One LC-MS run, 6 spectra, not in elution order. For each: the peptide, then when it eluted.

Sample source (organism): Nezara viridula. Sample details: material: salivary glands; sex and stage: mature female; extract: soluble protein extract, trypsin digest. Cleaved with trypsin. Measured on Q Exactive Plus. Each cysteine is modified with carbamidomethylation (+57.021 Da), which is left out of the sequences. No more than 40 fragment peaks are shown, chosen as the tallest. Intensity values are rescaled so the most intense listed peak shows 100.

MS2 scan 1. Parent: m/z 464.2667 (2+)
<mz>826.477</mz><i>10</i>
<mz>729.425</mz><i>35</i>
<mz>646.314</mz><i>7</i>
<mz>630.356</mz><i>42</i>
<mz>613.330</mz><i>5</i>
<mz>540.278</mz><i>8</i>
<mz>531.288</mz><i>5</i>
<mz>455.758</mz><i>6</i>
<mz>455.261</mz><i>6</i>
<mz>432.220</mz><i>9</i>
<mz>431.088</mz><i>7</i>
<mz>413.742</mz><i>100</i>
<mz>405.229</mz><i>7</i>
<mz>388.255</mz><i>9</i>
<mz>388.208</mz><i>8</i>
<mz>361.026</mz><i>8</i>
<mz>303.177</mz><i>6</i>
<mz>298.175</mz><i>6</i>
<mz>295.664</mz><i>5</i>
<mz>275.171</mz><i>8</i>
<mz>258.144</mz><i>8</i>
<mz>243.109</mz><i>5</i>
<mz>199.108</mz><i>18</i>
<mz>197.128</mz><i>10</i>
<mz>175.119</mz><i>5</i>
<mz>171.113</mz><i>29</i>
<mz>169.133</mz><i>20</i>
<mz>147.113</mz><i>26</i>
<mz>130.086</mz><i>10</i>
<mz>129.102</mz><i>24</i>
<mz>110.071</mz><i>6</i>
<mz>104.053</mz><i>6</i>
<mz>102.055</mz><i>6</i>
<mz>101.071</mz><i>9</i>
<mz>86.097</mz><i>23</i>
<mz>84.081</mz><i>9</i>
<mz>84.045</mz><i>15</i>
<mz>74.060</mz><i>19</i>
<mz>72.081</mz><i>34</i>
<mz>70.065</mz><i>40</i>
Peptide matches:
- TPVNQLQK	99%
Explained peaks:
<mz>826.477</mz><i>10</i> = y7
<mz>729.425</mz><i>35</i> = y6
<mz>646.314</mz><i>7</i> = ?
<mz>630.356</mz><i>42</i> = y5
<mz>613.330</mz><i>5</i> = y5-NH3
<mz>540.278</mz><i>8</i> = b5
<mz>531.288</mz><i>5</i> = ?
<mz>455.758</mz><i>6</i> = precursor-NH3^2
<mz>455.261</mz><i>6</i> = precursor-H2O^2
<mz>432.220</mz><i>9</i> = ?
<mz>431.088</mz><i>7</i> = ?
<mz>413.742</mz><i>100</i> = y7^2
<mz>405.229</mz><i>7</i> = y7-NH3^2
<mz>388.255</mz><i>9</i> = y3
<mz>388.208</mz><i>8</i> = ?
<mz>361.026</mz><i>8</i> = ?
<mz>303.177</mz><i>6</i> = ?
<mz>298.175</mz><i>6</i> = b3
<mz>295.664</mz><i>5</i> = ?
<mz>275.171</mz><i>8</i> = y2
<mz>258.144</mz><i>8</i> = y2-NH3
<mz>243.109</mz><i>5</i> = NQ internal
<mz>199.108</mz><i>18</i> = b2
<mz>197.128</mz><i>10</i> = PV internal
<mz>175.119</mz><i>5</i> = ?
<mz>171.113</mz><i>29</i> = a2
<mz>169.133</mz><i>20</i> = PV-CO internal
<mz>147.113</mz><i>26</i> = y1
<mz>130.086</mz><i>10</i> = y1-NH3
<mz>129.102</mz><i>24</i> = y1-H2O
<mz>110.071</mz><i>6</i> = ?
<mz>104.053</mz><i>6</i> = ?
<mz>102.055</mz><i>6</i> = ?
<mz>101.071</mz><i>9</i> = Imm-Q
<mz>86.097</mz><i>23</i> = Imm-L/I
<mz>84.081</mz><i>9</i> = Imm-K-NH3
<mz>84.045</mz><i>15</i> = Imm-Q-NH3
<mz>74.060</mz><i>19</i> = a1
<mz>72.081</mz><i>34</i> = Imm-V
<mz>70.065</mz><i>40</i> = Imm-P
RT: 13.9 min

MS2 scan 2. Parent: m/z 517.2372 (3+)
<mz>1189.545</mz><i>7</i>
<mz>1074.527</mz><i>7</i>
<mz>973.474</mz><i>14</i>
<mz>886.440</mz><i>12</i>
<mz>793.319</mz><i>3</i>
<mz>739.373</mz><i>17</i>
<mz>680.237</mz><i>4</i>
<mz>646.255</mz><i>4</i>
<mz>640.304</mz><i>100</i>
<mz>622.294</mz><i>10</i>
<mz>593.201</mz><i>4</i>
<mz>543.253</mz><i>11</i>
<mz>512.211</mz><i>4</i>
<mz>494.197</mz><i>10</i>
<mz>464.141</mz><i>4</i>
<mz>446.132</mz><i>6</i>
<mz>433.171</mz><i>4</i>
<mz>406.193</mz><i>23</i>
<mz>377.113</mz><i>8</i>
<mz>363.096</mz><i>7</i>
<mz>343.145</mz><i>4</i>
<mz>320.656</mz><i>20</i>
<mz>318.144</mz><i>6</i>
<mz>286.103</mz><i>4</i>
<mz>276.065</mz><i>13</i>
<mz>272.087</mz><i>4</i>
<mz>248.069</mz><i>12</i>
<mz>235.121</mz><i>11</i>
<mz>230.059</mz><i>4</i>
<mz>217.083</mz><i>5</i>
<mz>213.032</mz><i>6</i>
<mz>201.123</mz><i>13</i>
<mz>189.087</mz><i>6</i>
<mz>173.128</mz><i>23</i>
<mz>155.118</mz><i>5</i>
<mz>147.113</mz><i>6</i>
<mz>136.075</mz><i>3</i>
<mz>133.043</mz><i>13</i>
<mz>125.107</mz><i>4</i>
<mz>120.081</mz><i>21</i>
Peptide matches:
- LSCDTSFVPHSGDK	99%
Explained peaks:
<mz>1189.545</mz><i>7</i> = y11
<mz>1074.527</mz><i>7</i> = y10
<mz>973.474</mz><i>14</i> = y9
<mz>886.440</mz><i>12</i> = y8
<mz>793.319</mz><i>3</i> = b7-H2O
<mz>739.373</mz><i>17</i> = y7
<mz>680.237</mz><i>4</i> = ?
<mz>646.255</mz><i>4</i> = b6-H2O
<mz>640.304</mz><i>100</i> = y6
<mz>622.294</mz><i>10</i> = y6-H2O
<mz>593.201</mz><i>4</i> = ?
<mz>543.253</mz><i>11</i> = y5
<mz>512.211</mz><i>4</i> = ?
<mz>494.197</mz><i>10</i> = PHSGD internal
<mz>464.141</mz><i>4</i> = SCDT internal
<mz>446.132</mz><i>6</i> = ?
<mz>433.171</mz><i>4</i> = ?
<mz>406.193</mz><i>23</i> = y4
<mz>377.113</mz><i>8</i> = CDT internal
<mz>363.096</mz><i>7</i> = SCD internal
<mz>343.145</mz><i>4</i> = b3-H2O
<mz>320.656</mz><i>20</i> = y6^2
<mz>318.144</mz><i>6</i> = ?
<mz>286.103</mz><i>4</i> = ?
<mz>276.065</mz><i>13</i> = CD internal
<mz>272.087</mz><i>4</i> = ?
<mz>248.069</mz><i>12</i> = SC internal
<mz>235.121</mz><i>11</i> = PH internal
<mz>230.059</mz><i>4</i> = SC-H2O internal
<mz>217.083</mz><i>5</i> = DT internal
<mz>213.032</mz><i>6</i> = ?
<mz>201.123</mz><i>13</i> = b2
<mz>189.087</mz><i>6</i> = TS internal
<mz>173.128</mz><i>23</i> = a2
<mz>155.118</mz><i>5</i> = ?
<mz>147.113</mz><i>6</i> = y1
<mz>136.075</mz><i>3</i> = ?
<mz>133.043</mz><i>13</i> = Imm-C(cam)
<mz>125.107</mz><i>4</i> = ?
<mz>120.081</mz><i>21</i> = Imm-F
RT: 21.1 min

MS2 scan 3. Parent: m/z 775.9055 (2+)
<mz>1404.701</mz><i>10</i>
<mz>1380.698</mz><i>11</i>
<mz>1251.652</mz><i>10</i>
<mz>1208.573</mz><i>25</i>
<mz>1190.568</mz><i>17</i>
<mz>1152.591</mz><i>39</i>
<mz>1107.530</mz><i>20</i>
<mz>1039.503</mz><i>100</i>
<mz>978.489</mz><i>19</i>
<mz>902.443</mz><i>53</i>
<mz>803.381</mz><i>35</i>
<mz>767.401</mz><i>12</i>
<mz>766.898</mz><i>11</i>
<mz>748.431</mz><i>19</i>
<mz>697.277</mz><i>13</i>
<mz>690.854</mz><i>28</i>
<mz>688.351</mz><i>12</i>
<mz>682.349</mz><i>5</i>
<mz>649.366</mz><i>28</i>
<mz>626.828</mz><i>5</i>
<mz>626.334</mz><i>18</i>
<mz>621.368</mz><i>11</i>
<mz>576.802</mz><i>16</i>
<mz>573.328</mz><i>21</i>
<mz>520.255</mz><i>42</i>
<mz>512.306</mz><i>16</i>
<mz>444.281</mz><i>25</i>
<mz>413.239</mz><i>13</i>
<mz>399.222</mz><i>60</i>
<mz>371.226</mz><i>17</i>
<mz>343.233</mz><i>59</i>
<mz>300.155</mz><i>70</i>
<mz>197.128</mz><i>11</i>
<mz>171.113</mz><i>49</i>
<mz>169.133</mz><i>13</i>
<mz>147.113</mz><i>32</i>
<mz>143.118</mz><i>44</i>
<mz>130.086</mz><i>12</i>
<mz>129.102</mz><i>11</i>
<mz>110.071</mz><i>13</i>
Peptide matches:
- AVEVLHVDDETPVK	99%
Explained peaks:
<mz>1404.701</mz><i>10</i> = b13
<mz>1380.698</mz><i>11</i> = y12
<mz>1251.652</mz><i>10</i> = y11
<mz>1208.573</mz><i>25</i> = b11
<mz>1190.568</mz><i>17</i> = b11-H2O
<mz>1152.591</mz><i>39</i> = y10
<mz>1107.530</mz><i>20</i> = b10
<mz>1039.503</mz><i>100</i> = y9
<mz>978.489</mz><i>19</i> = b9
<mz>902.443</mz><i>53</i> = y8
<mz>803.381</mz><i>35</i> = y7
<mz>767.401</mz><i>12</i> = precursor-NH3^2
<mz>766.898</mz><i>11</i> = precursor-H2O^2
<mz>748.431</mz><i>19</i> = b7
<mz>697.277</mz><i>13</i> = ?
<mz>690.854</mz><i>28</i> = y12^2
<mz>688.351</mz><i>12</i> = y6
<mz>682.349</mz><i>5</i> = ?
<mz>649.366</mz><i>28</i> = b6
<mz>626.828</mz><i>5</i> = ?
<mz>626.334</mz><i>18</i> = y11^2
<mz>621.368</mz><i>11</i> = a6
<mz>576.802</mz><i>16</i> = y10^2
<mz>573.328</mz><i>21</i> = y5
<mz>520.255</mz><i>42</i> = y9^2
<mz>512.306</mz><i>16</i> = b5
<mz>444.281</mz><i>25</i> = y4
<mz>413.239</mz><i>13</i> = ?
<mz>399.222</mz><i>60</i> = b4
<mz>371.226</mz><i>17</i> = a4
<mz>343.233</mz><i>59</i> = y3
<mz>300.155</mz><i>70</i> = b3
<mz>197.128</mz><i>11</i> = PV internal
<mz>171.113</mz><i>49</i> = b2
<mz>169.133</mz><i>13</i> = PV-CO internal
<mz>147.113</mz><i>32</i> = y1
<mz>143.118</mz><i>44</i> = a2
<mz>130.086</mz><i>12</i> = y1-NH3
<mz>129.102</mz><i>11</i> = y1-H2O
<mz>110.071</mz><i>13</i> = Imm-H
RT: 26.6 min

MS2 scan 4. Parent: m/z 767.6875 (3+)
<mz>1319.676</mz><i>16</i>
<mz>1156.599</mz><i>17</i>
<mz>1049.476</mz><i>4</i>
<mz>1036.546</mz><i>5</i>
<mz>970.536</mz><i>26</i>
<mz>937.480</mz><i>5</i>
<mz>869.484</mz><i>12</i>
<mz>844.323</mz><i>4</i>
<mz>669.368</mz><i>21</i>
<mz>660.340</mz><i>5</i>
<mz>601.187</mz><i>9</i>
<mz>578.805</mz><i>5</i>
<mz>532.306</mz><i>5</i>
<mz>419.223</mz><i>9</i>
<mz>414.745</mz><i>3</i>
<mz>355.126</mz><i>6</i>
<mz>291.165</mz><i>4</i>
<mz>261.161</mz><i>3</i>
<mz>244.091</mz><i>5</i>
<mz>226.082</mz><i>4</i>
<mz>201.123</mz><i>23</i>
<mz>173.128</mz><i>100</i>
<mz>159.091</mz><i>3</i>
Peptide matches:
- SIENEMDYYWTSIHIQGSK	99%
Explained peaks:
<mz>1319.676</mz><i>16</i> = y11
<mz>1156.599</mz><i>17</i> = y10
<mz>1049.476</mz><i>4</i> = ?
<mz>1036.546</mz><i>5</i> = ?
<mz>970.536</mz><i>26</i> = y9
<mz>937.480</mz><i>5</i> = ?
<mz>869.484</mz><i>12</i> = y8
<mz>844.323</mz><i>4</i> = ?
<mz>669.368</mz><i>21</i> = y6
<mz>660.340</mz><i>5</i> = y11^2
<mz>601.187</mz><i>9</i> = ?
<mz>578.805</mz><i>5</i> = y10^2
<mz>532.306</mz><i>5</i> = y5
<mz>419.223</mz><i>9</i> = y4
<mz>414.745</mz><i>3</i> = ?
<mz>355.126</mz><i>6</i> = ?
<mz>291.165</mz><i>4</i> = y3
<mz>261.161</mz><i>3</i> = ?
<mz>244.091</mz><i>5</i> = EN internal
<mz>226.082</mz><i>4</i> = EN-H2O internal
<mz>201.123</mz><i>23</i> = b2
<mz>173.128</mz><i>100</i> = a2
<mz>159.091</mz><i>3</i> = Imm-W
RT: 48.2 min

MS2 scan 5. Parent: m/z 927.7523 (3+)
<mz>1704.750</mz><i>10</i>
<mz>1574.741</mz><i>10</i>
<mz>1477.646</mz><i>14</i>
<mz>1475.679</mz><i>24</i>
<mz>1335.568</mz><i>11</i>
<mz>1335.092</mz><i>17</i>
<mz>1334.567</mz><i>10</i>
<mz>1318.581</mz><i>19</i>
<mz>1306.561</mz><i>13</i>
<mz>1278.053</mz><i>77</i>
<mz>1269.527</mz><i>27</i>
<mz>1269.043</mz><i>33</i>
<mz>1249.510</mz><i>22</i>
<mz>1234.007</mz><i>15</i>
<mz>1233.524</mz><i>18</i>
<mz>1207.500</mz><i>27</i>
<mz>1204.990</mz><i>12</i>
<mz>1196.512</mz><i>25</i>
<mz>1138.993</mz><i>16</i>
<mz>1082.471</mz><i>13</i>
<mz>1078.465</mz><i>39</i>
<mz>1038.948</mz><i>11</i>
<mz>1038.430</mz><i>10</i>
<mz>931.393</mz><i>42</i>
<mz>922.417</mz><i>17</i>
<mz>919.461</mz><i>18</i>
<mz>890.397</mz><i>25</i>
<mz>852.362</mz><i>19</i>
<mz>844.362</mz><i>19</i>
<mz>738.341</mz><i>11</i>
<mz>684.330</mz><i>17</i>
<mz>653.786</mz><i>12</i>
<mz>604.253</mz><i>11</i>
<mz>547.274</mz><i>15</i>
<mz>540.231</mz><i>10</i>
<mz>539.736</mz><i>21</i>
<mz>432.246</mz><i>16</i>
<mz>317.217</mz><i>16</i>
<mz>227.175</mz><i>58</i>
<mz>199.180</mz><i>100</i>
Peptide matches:
- ILYDNSGRPSGEADVEFSCHDDAVK	99%
Explained peaks:
<mz>1704.750</mz><i>10</i> = ?
<mz>1574.741</mz><i>10</i> = b15
<mz>1477.646</mz><i>14</i> = ?
<mz>1475.679</mz><i>24</i> = b14
<mz>1335.568</mz><i>11</i> = ?
<mz>1335.092</mz><i>17</i> = ?
<mz>1334.567</mz><i>10</i> = y24^2
<mz>1318.581</mz><i>19</i> = ?
<mz>1306.561</mz><i>13</i> = y11
<mz>1278.053</mz><i>77</i> = y23^2
<mz>1269.527</mz><i>27</i> = y23-NH3^2
<mz>1269.043</mz><i>33</i> = y23-H2O^2
<mz>1249.510</mz><i>22</i> = ?
<mz>1234.007</mz><i>15</i> = ?
<mz>1233.524</mz><i>18</i> = ?
<mz>1207.500</mz><i>27</i> = y10
<mz>1204.990</mz><i>12</i> = ?
<mz>1196.512</mz><i>25</i> = y22^2
<mz>1138.993</mz><i>16</i> = y21^2
<mz>1082.471</mz><i>13</i> = ?
<mz>1078.465</mz><i>39</i> = y9
<mz>1038.948</mz><i>11</i> = ?
<mz>1038.430</mz><i>10</i> = ?
<mz>931.393</mz><i>42</i> = y8
<mz>922.417</mz><i>17</i> = ?
<mz>919.461</mz><i>18</i> = b8
<mz>890.397</mz><i>25</i> = ?
<mz>852.362</mz><i>19</i> = y23^3
<mz>844.362</mz><i>19</i> = y7
<mz>738.341</mz><i>11</i> = b14^2
<mz>684.330</mz><i>17</i> = y6
<mz>653.786</mz><i>12</i> = y11^2
<mz>604.253</mz><i>11</i> = y10^2
<mz>547.274</mz><i>15</i> = y5
<mz>540.231</mz><i>10</i> = ?
<mz>539.736</mz><i>21</i> = y9^2
<mz>432.246</mz><i>16</i> = y4
<mz>317.217</mz><i>16</i> = y3
<mz>227.175</mz><i>58</i> = b2
<mz>199.180</mz><i>100</i> = a2
RT: 27.1 min

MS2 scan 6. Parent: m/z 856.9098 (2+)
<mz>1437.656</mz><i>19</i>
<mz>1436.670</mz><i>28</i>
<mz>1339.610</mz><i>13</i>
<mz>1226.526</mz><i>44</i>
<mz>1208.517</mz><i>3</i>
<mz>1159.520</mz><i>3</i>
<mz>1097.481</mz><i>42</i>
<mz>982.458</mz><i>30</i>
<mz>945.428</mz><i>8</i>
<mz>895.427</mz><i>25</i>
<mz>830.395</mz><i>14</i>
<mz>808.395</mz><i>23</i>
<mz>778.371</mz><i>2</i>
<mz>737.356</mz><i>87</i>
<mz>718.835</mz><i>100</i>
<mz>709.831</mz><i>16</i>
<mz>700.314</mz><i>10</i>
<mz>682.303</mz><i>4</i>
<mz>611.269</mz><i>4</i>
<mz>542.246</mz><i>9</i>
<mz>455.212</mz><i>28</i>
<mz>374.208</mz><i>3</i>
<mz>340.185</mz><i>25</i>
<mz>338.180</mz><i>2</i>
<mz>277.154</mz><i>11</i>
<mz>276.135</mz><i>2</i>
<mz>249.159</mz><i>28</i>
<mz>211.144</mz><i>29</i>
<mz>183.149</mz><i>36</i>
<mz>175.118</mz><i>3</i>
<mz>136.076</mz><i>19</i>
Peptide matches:
- YLPLEDSSAPSSQYR	99%
Explained peaks:
<mz>1437.656</mz><i>19</i> = ?
<mz>1436.670</mz><i>28</i> = y13
<mz>1339.610</mz><i>13</i> = y12
<mz>1226.526</mz><i>44</i> = y11
<mz>1208.517</mz><i>3</i> = y11-H2O
<mz>1159.520</mz><i>3</i> = ?
<mz>1097.481</mz><i>42</i> = y10
<mz>982.458</mz><i>30</i> = y9
<mz>945.428</mz><i>8</i> = ?
<mz>895.427</mz><i>25</i> = y8
<mz>830.395</mz><i>14</i> = ?
<mz>808.395</mz><i>23</i> = y7
<mz>778.371</mz><i>2</i> = ?
<mz>737.356</mz><i>87</i> = y6
<mz>718.835</mz><i>100</i> = y13^2
<mz>709.831</mz><i>16</i> = y13-H2O^2
<mz>700.314</mz><i>10</i> = ?
<mz>682.303</mz><i>4</i> = ?
<mz>611.269</mz><i>4</i> = ?
<mz>542.246</mz><i>9</i> = PLEDS internal
<mz>455.212</mz><i>28</i> = PLED internal
<mz>374.208</mz><i>3</i> = b3
<mz>340.185</mz><i>25</i> = PLE internal
<mz>338.180</mz><i>2</i> = y2
<mz>277.154</mz><i>11</i> = b2
<mz>276.135</mz><i>2</i> = ?
<mz>249.159</mz><i>28</i> = a2
<mz>211.144</mz><i>29</i> = LP internal
<mz>183.149</mz><i>36</i> = LP-CO internal
<mz>175.118</mz><i>3</i> = y1
<mz>136.076</mz><i>19</i> = Imm-Y
RT: 29.2 min